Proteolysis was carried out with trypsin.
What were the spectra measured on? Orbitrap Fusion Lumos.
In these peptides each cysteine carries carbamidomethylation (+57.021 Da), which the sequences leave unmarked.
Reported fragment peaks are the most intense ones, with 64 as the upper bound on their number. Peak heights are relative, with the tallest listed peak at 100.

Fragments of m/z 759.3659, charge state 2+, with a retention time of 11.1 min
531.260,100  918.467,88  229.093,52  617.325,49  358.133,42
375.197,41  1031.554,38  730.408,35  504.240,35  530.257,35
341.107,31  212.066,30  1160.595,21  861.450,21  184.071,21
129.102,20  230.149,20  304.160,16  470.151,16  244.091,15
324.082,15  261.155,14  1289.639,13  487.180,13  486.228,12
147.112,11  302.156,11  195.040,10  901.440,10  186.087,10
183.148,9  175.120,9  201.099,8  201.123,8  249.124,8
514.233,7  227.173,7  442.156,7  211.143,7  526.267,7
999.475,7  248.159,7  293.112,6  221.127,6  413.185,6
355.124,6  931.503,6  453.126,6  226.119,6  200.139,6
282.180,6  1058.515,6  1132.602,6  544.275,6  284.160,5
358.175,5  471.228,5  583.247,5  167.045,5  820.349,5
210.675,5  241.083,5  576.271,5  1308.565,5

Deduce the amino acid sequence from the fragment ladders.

For precursor m/z 759.3659 and charge 2+: neutral mass 1516.717 Da.

The y series goes from the C-terminus, and its starting value is water plus a proton (19.018):
y1 147.112: +128.094 = K
y2 261.155: +114.043 = N
y3 375.197: +114.042 = N
y4 504.240: +129.043 = E
y5 617.325: +113.085 = L/I
y6 730.408: +113.083 = L/I
y7 861.450: +131.042 = M
y8 918.467: +57.017 = G
y9 1031.554: +113.087 = L/I
y10 1160.595: +129.041 = E
y11 1289.639: +129.044 = E
Delta (MH+ - last y): 228.09 = tentatively M + P, or N + N, order unknown

b series read N-terminus first; origin at a proton (1.007):
b2 229.093: +228.086 = tentatively M + P, or N + N, order unknown
b3 358.133: +129.040 = E
b4 487.180: +129.047 = E

That gives {228.086}EELGMLLENNK; these steps do not settle the rest. I and L are not distinguished.

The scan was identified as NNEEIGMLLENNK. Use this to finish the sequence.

The gap of 228.086 is NN, calculated 228.086.
Peptide mass: 1516.719 Da (calculated).

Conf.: high, 99%
Explained peaks: y1-H2O = 129.10, y1 = 147.11, a2 = 201.10, b2-NH3 = 212.07, LL internal = 227.17, b2 = 229.09, NE internal = 244.09, y2 = 261.16, b3-NH3 = 341.11, b3 = 358.13, y3-NH3 = 358.18, y3 = 375.20, b4-NH3 = 470.15, y4-H2O = 486.23, b4 = 487.18, y4 = 504.24, y5 = 617.33, y6 = 730.41, y7 = 861.45, y8-NH3 = 901.44, y8 = 918.47, y9 = 1031.55, y10 = 1160.60, y11 = 1289.64